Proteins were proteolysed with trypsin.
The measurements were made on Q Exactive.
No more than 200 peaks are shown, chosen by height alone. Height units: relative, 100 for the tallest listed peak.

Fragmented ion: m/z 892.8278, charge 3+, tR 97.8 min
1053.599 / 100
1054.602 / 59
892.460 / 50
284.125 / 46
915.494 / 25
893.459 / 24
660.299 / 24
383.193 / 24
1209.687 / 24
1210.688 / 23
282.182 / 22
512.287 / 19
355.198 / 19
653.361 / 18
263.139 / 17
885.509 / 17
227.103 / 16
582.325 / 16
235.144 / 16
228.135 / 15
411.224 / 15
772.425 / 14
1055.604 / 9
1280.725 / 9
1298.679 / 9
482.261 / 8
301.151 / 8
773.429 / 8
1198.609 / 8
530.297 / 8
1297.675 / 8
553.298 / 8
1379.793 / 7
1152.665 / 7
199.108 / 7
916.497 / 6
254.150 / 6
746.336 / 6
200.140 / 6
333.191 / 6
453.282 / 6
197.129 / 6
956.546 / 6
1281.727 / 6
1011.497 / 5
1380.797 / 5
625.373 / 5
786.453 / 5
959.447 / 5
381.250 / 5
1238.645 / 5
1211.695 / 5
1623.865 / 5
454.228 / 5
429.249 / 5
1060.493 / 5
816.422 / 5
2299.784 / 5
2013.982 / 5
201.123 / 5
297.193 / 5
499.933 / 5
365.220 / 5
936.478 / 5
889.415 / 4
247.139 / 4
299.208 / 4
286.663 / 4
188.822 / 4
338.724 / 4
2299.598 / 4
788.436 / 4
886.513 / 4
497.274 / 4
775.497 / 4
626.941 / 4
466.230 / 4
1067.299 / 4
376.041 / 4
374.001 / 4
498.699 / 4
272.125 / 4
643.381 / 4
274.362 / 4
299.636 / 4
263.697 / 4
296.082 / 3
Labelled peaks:
411.224,y3 +YTK
772.425,y6 +FTI
885.509,y7 +L
956.546,y8 +A
1053.599,y9 +P
1152.665,y10 +V
1209.687,y11 +G
1280.725,y12 +A
1379.793,y13 +V
263.139,b2 +VY
786.453,b8
915.494,b9 +E
1198.609,b12 +PEG
1297.675,b13 +V
1623.865,b17
235.144,a2
228.135,int VAG
254.150,int GVP
282.182,int PAL
284.125,int PEG
381.250,int VPAL
383.193,int PEGV
429.249,int PALF
482.261,int PEGVV
530.297,int PALFT
553.298,int PEGVVA
643.381,int PALFTI
773.429,y6 iso1
886.513,y7 iso1
916.497,b9 iso1
1054.602,y9 iso1
1055.604,y9 iso2
1210.688,y11 iso1
1211.695,y11 iso2
1281.727,y12 iso1
1298.679,b13 iso1
1380.797,y13 iso1
ID: VYAKGPGLEPEGVVAGVPALFTIYTK - firm
PTMs: none
Elemental formula: C127H198N28O35
Monoisotopic mass: 2675.4574 Da
Precursor mass error: +1.5 ppm
Matched intensity: 60%
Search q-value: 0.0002